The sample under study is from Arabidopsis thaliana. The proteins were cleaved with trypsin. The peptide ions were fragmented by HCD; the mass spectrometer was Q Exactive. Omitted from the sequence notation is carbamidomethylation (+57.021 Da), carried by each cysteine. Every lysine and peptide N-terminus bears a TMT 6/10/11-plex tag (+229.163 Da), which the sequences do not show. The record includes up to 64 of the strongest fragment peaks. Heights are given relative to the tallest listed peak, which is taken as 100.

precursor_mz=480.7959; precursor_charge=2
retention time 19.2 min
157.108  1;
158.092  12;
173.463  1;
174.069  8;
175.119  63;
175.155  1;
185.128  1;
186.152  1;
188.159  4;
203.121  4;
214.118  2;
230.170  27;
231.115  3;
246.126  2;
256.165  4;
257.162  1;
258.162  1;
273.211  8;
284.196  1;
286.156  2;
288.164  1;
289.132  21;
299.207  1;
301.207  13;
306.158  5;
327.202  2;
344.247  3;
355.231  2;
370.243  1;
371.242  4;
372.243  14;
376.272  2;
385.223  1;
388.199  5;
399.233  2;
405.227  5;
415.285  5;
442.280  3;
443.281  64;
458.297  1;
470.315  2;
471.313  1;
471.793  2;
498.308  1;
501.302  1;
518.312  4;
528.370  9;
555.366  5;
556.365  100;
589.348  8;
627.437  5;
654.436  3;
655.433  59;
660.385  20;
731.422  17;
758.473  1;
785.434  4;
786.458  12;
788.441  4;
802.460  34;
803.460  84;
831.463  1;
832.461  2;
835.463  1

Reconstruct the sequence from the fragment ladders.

The precursor's neutral mass is 959.577 Da, given m/z 480.7959 and charge 2+.

y ladder, read from the C-terminal end, beginning with water plus a proton (19.018):
y1 175.119: +156.101 = R
y2 306.158: +131.039 = M
y3 405.227: +99.069 = V
y4 518.312: +113.085 = L/I
y5 589.348: +71.036 = A
y6 660.385: +71.037 = A
Remainder from the last y ion to MH+: 300.20 = A with the terminal +229.16

From the N-terminus, the b series, with one proton (1.007) as its origin:
b1 301.207: +300.200 = A with the terminal +229.16
b2 372.243: +71.036 = A
b3 443.281: +71.038 = A
b4 556.365: +113.084 = L/I
b5 655.433: +99.068 = V
Remaining mass between the last b ion and MH+ - H2O: 287.14 = a gap (could be M + R, or T + W, in either order)

The matching sequence is AAAIVMR, which has a calculated mass of 959.579 Da. Caveat: nothing in these steps tells L from I.

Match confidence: 99%
Fragment assignments: 157.108 [y1-H2O], 158.092 [y1-NH3], 175.119 [y1], 185.128 [internal AI], 203.121 [internal VM-CO], 230.170 [tag ion], 231.115 [internal VM], 256.165 [internal AAI], 273.211 [a1], 284.196 [internal AIV], 289.132 [y2-NH3], 301.207 [b1], 306.158 [y2], 344.247 [a2], 355.231 [internal AAIV], 372.243 [b2], 388.199 [y3-NH3], 405.227 [y3], 415.285 [a3], 443.281 [b3], 471.793 [p-H2O++], 518.312 [y4], 528.370 [a4], 556.365 [b4], 589.348 [y5], 627.437 [a5], 655.433 [b5], 660.385 [y6]